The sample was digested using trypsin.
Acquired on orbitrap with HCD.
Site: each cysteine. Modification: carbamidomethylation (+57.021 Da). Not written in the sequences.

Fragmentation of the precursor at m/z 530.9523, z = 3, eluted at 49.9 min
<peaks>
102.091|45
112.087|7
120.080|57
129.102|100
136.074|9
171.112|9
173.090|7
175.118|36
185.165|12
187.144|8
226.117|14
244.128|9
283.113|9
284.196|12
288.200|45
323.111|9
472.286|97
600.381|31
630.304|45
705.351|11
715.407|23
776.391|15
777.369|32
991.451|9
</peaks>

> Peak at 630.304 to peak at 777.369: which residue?
The gap equals 147.065 and corresponds to phenylalanine (F), which has a residue mass of 147.068.

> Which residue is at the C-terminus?
Arginine [R].

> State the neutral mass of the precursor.
1589.835 Da, which is the difference m/z − 1.00728 multiplied by 3.

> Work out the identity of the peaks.
y1 +R = 175.118, y2 +L = 288.200, y4 +PS = 472.286, y5 +K = 600.381, y6 +D = 715.407, b5 = 630.304, b6 +F = 777.369, int(DK) = 244.128, imm(R-NH3) = 112.087, imm(F) = 120.080

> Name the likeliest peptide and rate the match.
MNRLDFVDKPSLR
Reliability: secure

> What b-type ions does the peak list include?
b5 and b6.